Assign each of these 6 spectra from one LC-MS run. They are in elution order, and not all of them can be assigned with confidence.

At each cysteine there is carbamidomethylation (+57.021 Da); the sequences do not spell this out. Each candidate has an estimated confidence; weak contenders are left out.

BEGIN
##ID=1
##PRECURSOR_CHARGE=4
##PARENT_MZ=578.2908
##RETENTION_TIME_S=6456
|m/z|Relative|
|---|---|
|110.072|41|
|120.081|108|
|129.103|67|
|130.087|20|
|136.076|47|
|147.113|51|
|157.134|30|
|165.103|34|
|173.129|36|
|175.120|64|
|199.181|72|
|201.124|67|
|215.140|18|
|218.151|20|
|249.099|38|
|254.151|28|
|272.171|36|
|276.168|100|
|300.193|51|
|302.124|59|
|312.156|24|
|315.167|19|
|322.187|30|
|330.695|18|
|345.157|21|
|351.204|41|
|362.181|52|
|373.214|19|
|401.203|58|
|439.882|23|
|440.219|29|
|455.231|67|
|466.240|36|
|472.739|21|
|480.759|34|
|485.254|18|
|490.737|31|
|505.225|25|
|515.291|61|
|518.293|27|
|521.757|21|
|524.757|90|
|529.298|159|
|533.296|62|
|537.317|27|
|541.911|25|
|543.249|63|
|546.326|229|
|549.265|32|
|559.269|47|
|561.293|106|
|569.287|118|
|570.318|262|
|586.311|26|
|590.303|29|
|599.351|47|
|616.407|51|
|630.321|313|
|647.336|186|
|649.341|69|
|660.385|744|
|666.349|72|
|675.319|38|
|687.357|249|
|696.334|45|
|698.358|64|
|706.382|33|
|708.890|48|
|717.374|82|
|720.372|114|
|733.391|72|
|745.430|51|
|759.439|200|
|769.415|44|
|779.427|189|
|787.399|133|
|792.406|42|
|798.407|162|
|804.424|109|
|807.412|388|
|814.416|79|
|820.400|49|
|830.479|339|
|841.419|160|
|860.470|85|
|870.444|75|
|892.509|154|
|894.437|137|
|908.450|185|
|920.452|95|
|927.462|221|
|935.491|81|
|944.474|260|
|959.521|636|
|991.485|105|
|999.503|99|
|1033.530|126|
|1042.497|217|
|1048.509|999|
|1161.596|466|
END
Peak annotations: 175.120 y1 +R | 649.341 y5 | 720.372 y6 +A | 807.412 y7 +S | 944.474 y8 +H | 472.739 y8^2+ | 1042.497 y19^2+ | 485.254 y4-17 | 927.462 y8-17 | 199.181 a2 | 110.072 immonium H | 120.081 immonium F
Putative peptide: ILAGDVETHAEMVHSAFQAQR, likely

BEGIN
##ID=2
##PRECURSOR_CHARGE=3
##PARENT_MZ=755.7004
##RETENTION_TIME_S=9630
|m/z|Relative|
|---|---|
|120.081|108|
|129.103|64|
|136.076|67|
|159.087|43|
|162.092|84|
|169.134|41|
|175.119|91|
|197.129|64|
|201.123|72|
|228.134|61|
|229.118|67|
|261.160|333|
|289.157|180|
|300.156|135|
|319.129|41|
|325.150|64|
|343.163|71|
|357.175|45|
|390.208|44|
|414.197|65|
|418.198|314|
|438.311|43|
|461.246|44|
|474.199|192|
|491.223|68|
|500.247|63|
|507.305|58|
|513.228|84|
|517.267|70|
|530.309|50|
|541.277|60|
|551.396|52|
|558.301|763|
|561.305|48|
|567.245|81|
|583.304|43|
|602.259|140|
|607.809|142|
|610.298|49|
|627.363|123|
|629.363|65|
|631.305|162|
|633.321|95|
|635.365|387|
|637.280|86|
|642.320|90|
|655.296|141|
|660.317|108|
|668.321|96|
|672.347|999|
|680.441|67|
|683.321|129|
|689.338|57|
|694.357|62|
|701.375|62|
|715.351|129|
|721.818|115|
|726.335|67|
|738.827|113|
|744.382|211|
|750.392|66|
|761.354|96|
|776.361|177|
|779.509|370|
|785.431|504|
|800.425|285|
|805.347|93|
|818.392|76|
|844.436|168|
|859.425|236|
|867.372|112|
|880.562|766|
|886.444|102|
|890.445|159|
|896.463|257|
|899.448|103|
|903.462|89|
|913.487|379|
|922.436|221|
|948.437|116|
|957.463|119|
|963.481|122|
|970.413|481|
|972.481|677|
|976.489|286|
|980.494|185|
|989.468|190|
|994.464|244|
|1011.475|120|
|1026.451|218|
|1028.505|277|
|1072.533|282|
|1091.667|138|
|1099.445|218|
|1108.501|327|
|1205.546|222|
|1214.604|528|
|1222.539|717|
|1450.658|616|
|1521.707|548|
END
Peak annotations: 507.305 y4 | 635.365 y5 +Q | 750.392 y6 +D | 994.464 y8 +DE | 1108.501 y9 +N | 1222.539 y10 +N | 668.321 y11^2+ +L | 1450.658 y12 +D | 1521.707 y13 +A | 761.354 y13^2+ | 289.157 b2 +(+26.02)-VY | 418.198 b3 +E | 517.267 b4 +V | 631.305 b5 +N | 744.382 b6 +L | 129.103 y1-18 | 261.160 a2 | 390.208 a3 | 300.156 internal LAD | 325.150 internal EVN-18 | 343.163 internal EVN | 414.197 internal NLAD | 120.081 immonium F | 136.076 immonium Y
Putative peptide: (+26.02)-VYEVNLADLNNDEDQGFRK, likely

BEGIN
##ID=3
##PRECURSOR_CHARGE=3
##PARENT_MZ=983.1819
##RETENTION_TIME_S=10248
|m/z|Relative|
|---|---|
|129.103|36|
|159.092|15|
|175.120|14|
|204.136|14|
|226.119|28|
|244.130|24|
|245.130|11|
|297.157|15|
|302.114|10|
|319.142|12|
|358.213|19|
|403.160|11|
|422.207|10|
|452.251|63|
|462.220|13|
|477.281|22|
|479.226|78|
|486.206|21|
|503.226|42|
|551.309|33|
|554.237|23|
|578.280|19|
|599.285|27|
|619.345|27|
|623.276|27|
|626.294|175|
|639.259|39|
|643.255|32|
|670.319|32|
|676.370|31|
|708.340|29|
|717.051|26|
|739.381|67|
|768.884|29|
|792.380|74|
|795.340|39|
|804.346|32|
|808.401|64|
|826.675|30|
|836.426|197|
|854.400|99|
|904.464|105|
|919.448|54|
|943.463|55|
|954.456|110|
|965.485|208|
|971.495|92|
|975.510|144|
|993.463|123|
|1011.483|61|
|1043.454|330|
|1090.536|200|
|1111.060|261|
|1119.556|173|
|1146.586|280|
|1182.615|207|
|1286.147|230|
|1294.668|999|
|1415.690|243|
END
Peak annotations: 204.136 y2 +GK | 452.251 y4 +TF | 551.309 y5 +V | 739.381 y13^2+ | 1111.060 y19^2+ | 1146.586 y20^2+ +A | 1294.668 y23^2+ +PQA | 129.103 y1-18 | 1286.147 y23-17^2+ | 462.220 b9-17^2+ | 297.157 internal PQA
Putative peptide: IDKPQAASEEELRQQLGLYSHVTFGK as its M+3 isotope, very likely
Calculated mass: 2943.5090 Da; Taxon: Toxoplasma gondii; Residues whose order the peaks leave open: I1-K3, P4-A6, S8-R13, Q14-H21, T23-F24, G25-K26

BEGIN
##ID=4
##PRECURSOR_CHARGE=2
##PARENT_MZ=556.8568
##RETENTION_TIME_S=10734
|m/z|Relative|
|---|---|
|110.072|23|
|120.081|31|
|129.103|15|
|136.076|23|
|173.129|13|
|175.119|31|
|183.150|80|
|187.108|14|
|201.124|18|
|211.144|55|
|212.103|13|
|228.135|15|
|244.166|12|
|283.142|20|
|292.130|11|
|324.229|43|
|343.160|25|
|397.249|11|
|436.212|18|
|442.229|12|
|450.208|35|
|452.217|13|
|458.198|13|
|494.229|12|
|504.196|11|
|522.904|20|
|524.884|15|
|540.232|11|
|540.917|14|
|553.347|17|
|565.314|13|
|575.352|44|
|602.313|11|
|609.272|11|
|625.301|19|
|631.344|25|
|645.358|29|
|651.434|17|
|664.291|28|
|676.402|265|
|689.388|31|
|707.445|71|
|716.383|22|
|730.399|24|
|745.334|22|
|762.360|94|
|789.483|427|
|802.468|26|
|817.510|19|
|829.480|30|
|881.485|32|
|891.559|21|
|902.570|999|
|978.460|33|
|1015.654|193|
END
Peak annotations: 175.119 y1 +R | 575.352 y5 | 676.402 y6 +T | 789.483 y7 +L | 902.570 y8 +L | 1015.654 y9 +I | 211.144 b2 +PI | 324.229 b3 +L | 183.150 a2 | 173.129 internal SL-28 | 201.124 internal SL
Putative peptide: PILLTSLVTR, near certain
Calculated mass: 1111.6965 Da; Residues whose order the peaks leave open: S6-T9

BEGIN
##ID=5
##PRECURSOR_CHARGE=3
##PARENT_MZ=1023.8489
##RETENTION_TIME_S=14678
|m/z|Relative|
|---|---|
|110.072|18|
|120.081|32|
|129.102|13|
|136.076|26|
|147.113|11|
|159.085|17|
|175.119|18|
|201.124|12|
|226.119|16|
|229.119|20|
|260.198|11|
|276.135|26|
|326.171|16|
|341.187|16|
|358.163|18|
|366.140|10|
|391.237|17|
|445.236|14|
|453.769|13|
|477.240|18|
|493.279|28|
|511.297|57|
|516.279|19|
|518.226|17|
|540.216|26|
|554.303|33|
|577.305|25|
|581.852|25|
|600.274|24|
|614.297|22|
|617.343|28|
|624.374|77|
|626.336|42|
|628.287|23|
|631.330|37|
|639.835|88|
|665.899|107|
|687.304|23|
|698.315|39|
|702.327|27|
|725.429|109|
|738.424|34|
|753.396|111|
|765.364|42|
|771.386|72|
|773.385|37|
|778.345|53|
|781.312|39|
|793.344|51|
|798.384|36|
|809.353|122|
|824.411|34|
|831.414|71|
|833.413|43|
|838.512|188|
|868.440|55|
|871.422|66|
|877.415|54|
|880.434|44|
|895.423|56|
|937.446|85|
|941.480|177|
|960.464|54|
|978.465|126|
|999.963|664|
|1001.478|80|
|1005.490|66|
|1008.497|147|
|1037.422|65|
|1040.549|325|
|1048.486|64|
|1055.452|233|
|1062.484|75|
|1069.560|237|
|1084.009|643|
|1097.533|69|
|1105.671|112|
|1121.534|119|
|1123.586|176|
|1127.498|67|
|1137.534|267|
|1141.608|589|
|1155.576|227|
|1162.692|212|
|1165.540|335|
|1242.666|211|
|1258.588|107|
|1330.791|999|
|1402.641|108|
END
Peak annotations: 147.113 y1 +K | 260.198 y2 +L | 391.237 y3 +M | 554.303 y4 +Y | 738.424 y6 +IA | 1069.560 y9 +PAY | 895.423 y15^2+ | 771.386 b7 | 941.480 b9 +VA | 1040.549 b10 +V | 1141.608 b11 +T | 639.835 b12^2+ +H | 753.396 b14^2+ +IN | 833.413 b15^2+ +C | 999.963 b18^2+ +SMD | 1048.486 b19^2+ +P | 1084.009 b20^2+ +A | 1165.540 b21^2+ +Y | 129.102 y1-18 | 1123.586 b11-18 | 631.330 b12-17^2+ | 824.411 b15-18^2+ | 201.124 internal VT | 516.279 internal PAYIA | 110.072 immonium H | 136.076 immonium Y
Putative peptide: IAMSRPDVAVTHINCSMDPAYIAYMLK as its M+2 isotope, very likely
Calculated mass: 3066.4799 Da; Taxon: Toxoplasma gondii; Residues whose order the peaks leave open: I1-D7, V8-A9, I13-N14, S16-D18, I22-A23

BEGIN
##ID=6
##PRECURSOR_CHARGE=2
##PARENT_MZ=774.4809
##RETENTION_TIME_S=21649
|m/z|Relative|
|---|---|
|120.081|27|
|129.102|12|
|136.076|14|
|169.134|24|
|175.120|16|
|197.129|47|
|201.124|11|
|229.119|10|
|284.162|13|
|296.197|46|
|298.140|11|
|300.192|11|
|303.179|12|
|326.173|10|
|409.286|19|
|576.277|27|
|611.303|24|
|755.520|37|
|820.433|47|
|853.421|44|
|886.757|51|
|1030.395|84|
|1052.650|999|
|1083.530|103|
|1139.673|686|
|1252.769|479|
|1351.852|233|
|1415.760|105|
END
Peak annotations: 175.120 y1 +R | 755.520 y7 | 1052.650 y10 +PAE | 1139.673 y11 +S | 1252.769 y12 +L | 1351.852 y13 +V | 197.129 b2 +PV | 296.197 b3 +V | 409.286 b4 +L | 169.134 a2 | 201.124 internal LS | 229.119 internal EV | 298.140 internal PAE | 300.192 internal VLS
Putative peptide: PVVLSPAEVAALLLR, very likely
Calculated mass: 1546.9447 Da; Taxon: Toxoplasma gondii; Residues whose order the peaks leave open: P1-V2, P6-E8, V9-L14

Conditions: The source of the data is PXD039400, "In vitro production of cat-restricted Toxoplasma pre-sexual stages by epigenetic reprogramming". Organisms in this study: Homo sapiens and Toxoplasma gondii RH. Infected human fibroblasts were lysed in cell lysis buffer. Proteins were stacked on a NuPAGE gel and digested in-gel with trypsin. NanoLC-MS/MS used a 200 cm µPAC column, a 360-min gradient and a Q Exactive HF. Recorded for this sample: strain: RH AP2XII-1 mAID / AP2XI-2 mAID; material: infected human foreskin fibroblast cells; genotype: AP2XII-1 and AP2XI-2 conditional double knockdown (auxin-inducible degron); treatment: indole-3-acetic acid (AP2 depletion); time: 48 h; medium: DMEM with 10% fetal bovine serum. The protease here was trypsin. Tandem mass spectra were obtained on Q Exactive HF.